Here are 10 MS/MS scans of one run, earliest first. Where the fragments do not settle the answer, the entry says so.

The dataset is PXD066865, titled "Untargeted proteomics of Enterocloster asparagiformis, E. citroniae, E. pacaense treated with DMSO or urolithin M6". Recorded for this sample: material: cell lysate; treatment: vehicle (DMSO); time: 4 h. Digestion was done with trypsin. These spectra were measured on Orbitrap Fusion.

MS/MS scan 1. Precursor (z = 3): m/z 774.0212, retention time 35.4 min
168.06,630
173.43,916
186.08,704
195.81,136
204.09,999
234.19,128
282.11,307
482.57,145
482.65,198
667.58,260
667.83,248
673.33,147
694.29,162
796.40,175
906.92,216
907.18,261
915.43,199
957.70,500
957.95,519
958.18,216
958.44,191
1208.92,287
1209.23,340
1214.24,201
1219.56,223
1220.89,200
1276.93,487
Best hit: unassigned

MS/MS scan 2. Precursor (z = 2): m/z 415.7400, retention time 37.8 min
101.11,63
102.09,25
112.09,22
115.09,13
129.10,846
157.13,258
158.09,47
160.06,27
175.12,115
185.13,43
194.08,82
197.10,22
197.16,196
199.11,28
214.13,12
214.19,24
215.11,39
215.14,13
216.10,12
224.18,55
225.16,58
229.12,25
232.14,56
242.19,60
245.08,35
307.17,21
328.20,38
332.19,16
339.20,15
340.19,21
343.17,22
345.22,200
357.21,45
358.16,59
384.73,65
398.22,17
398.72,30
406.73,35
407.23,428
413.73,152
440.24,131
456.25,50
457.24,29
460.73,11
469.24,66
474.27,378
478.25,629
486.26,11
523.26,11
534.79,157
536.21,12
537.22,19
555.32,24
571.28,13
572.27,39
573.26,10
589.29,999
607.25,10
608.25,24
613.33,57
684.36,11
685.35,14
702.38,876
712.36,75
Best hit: KLDELGR (almost certain)
Formula: C35H63N11O12 | Theoretical neutral mass: 829.4658 Da | Precursor error: -0.4 ppm | Share of listed intensity explained: 55% | Order taken from the database: none
Identified fragments: 101.11 = a1, 112.09 = R-NH3 immonium, 158.09 = y1-NH3, 175.12 = y1, 214.13 = y2-H2O, 214.19 = a2, 215.11 = y2-NH3, 224.18 = b2-H2O, 225.16 = b2-NH3, 229.12 = internal LD, 232.14 = y2, 242.19 = b2, 245.08 = internal DE, 328.20 = y3-NH3, 339.20 = b3-H2O, 340.19 = b3-NH3, 345.22 = y3, 357.21 = b3, 358.16 = internal LDE, 406.73 = parent-H2O++, 407.23 = parent-NH3++, 457.24 = y4-NH3, 474.27 = y4, 486.26 = b4, 571.28 = y5-H2O, 572.27 = y5-NH3, 589.29 = y5, 684.36 = y6-H2O, 685.35 = y6-NH3, 702.38 = y6

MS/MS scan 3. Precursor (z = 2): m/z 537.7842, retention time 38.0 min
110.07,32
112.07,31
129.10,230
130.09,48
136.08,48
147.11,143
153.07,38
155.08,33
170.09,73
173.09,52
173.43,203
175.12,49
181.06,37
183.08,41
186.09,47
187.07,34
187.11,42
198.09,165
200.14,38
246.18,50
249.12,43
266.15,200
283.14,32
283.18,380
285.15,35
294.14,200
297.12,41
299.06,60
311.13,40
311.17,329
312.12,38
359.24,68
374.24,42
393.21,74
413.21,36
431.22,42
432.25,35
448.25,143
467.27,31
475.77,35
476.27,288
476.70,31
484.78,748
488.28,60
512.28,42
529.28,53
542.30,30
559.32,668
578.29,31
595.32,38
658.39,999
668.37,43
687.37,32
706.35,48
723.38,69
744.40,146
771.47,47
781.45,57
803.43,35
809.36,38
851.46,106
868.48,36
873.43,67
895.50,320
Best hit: [+42.0106]-M[+15.9949]NIVGQQVK (highly likely)
Formula: C45H79N13O15S | Theoretical neutral mass: 1073.5539 Da | Precursor error: -0.1 ppm | Share of listed intensity explained: 32% | Taxon: Enterocloster hominis | Order taken from the database: M1-N2, G5-Q6
Identified fragments: 129.10 = y1-H2O, 130.09 = y1-NH3, 147.11 = y1, 246.18 = y2, 285.15 = internal VGQ, 374.24 = y3, 413.21 = internal VGQQ, 559.32 = y5, 658.39 = y6, 771.47 = y7, 868.48 = y8-NH3
Probable second peptide in the scan: EAEGQAEAIR (2+, m/z 537.26): 175.12 = y1, 359.24 = y3, 488.28 = y4, 687.37 = y6, 744.40 = y7, 873.43 = y8

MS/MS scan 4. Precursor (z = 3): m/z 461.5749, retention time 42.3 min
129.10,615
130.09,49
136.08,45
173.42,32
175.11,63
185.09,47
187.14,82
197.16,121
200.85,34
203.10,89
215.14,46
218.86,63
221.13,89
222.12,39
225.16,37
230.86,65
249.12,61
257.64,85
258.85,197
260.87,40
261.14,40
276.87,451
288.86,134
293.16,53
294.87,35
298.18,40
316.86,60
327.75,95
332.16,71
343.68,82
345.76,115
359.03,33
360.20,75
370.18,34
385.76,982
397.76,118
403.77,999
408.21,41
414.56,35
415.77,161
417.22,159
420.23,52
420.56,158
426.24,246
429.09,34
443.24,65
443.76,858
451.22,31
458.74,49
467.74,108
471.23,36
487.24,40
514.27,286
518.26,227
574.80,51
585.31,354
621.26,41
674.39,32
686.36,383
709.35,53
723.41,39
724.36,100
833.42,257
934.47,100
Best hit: unidentified

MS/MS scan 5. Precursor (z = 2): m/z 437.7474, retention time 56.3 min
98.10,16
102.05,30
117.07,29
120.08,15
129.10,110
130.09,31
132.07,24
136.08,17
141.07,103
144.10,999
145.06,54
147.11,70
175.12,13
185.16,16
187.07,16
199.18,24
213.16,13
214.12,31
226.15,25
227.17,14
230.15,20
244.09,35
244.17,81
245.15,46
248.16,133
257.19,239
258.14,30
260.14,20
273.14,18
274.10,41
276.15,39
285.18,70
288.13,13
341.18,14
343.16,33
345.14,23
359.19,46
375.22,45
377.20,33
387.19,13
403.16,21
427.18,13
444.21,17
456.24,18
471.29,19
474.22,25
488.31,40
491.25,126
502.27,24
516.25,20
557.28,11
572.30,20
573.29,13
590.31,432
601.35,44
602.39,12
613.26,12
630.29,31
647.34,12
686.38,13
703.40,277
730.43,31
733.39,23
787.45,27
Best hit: SGELLVEK (highly likely)
Formula: C38H67N9O14 | Theoretical neutral mass: 873.4807 Da | Precursor error: -0.6 ppm | Share of listed intensity explained: 16% | Taxon: [Clostridium] asparagiforme | Order taken from the database: none
Identified fragments: 102.05 = E immonium, 117.07 = a2, 129.10 = y1-H2O, 130.09 = y1-NH3, 145.06 = b2, 147.11 = y1, 258.14 = y2-H2O, 274.10 = b3, 276.15 = y2, 359.19 = a4, 375.22 = y3, 387.19 = b4, 488.31 = y4, 730.43 = y6, 787.45 = y7

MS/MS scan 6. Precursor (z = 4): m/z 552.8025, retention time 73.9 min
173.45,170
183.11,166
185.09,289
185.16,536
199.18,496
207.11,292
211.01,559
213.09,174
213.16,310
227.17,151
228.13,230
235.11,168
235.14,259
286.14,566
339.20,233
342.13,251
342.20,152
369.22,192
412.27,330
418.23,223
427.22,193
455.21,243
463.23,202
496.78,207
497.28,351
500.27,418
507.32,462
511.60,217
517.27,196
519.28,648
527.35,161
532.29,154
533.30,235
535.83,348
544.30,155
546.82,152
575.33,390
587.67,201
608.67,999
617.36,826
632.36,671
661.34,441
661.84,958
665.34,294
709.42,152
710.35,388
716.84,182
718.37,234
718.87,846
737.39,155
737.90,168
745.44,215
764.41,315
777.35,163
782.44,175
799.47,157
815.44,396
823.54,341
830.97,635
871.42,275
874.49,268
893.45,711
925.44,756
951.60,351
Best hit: GDLVYPM[+15.9949]SQHIGAPAKPLVAK (highly likely)
Formula: C100H162N26O28S | Theoretical neutral mass: 2207.1773 Da | Precursor error: +1.6 ppm | Share of listed intensity explained: 16% | Order taken from the database: G1-L3, M7-I11, G12-A13, P14-K16, P17-K21
Identified fragments: 286.14 = b3, 412.27 = y8++, 527.35 = y5, 608.67 = y17+++, 782.44 = y15++, 823.54 = y8, 830.97 = y16++, 951.60 = y10
Probable second peptide in the scan: VLEVNGVGYR (2+, m/z 553.30): 213.16 = b2, 342.20 = b3, 665.34 = y6, 764.41 = y7, 893.45 = y8

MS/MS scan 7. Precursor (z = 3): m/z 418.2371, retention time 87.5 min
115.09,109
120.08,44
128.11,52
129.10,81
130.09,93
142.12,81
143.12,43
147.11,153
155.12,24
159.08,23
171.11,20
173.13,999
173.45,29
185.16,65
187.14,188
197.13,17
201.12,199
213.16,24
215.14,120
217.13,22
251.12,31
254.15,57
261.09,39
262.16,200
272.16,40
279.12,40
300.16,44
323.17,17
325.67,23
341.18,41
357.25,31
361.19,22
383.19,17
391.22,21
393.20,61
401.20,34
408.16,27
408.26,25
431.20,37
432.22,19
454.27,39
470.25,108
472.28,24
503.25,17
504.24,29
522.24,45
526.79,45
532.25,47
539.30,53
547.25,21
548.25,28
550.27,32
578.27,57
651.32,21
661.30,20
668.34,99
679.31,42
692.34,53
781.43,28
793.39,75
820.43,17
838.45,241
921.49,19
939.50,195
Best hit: SLLTGAAVIHDR (less likely)
Identified fragments: 143.12 = internal AV-CO, 159.08 = internal TG, 171.11 = internal AV, 173.13 = a2, 185.16 = internal VI-CO, 187.14 = internal LT-CO, 197.13 = internal LT-H2O, 201.12 = b2, 213.16 = internal VI, 215.14 = internal LT, 254.15 = internal LTG-H2O, 272.16 = internal LTG, 391.22 = y7++, 454.27 = b5-H2O, 470.25 = y9++, 472.28 = b5, 526.79 = y10++, 781.43 = y7, 820.43 = y8-H2O, 838.45 = y8, 921.49 = y9-H2O, 939.50 = y9

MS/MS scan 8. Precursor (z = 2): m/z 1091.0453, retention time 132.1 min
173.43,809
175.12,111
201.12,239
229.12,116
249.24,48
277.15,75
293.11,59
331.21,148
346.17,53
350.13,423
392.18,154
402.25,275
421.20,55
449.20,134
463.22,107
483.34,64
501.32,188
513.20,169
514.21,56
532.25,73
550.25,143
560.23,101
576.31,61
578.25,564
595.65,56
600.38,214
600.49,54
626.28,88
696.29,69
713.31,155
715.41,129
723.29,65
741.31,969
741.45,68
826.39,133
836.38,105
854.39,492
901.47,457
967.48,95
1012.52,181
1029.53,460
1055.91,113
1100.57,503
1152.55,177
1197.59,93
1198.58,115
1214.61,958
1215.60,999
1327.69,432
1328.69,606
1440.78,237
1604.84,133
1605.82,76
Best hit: unassigned

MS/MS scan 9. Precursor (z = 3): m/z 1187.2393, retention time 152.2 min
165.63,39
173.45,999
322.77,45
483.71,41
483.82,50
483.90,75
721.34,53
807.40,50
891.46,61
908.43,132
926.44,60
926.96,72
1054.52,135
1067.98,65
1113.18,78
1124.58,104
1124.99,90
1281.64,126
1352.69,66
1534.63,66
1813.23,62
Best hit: TPNLC[+58.0055]HLAPAGPTYIEDLNEAGGIYAVMNEISK (about even)
Identified fragments: 721.34 = y6, 891.46 = y8, 908.43 = b8, 926.44 = b17++, 1054.52 = y9, 1281.64 = y12, 1352.69 = y13

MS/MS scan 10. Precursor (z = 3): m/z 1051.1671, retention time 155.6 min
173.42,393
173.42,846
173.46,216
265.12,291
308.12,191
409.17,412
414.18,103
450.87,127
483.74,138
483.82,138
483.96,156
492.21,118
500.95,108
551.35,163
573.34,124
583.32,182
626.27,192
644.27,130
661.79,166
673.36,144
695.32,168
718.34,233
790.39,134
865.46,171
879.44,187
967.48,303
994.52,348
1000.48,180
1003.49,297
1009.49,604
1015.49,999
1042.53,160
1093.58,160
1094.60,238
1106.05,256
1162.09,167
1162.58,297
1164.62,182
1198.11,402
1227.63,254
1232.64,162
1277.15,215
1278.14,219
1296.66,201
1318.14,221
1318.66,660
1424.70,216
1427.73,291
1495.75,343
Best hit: unidentified